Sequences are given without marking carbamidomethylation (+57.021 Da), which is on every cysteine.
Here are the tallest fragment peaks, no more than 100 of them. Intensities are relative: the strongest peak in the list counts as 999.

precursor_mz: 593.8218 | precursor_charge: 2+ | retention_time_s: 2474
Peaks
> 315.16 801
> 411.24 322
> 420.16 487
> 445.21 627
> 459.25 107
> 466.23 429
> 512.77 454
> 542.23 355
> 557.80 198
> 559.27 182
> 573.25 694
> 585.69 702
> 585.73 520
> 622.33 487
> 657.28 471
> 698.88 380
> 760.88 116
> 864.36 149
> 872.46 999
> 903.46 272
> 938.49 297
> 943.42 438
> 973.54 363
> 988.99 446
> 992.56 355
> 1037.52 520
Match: TNVISIGEPEK
Posterior probability: 60%
Lower-ranked matches: none
Annotation: 315.16: b3, 559.27: y5, 872.46: y8

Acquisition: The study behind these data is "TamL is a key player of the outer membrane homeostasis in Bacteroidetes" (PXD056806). Sample organism: Flavobacterium johnsoniae. Sample conditions: medium: CYE medium. Digestion enzyme: trypsin. Spectra from timsTOF Pro.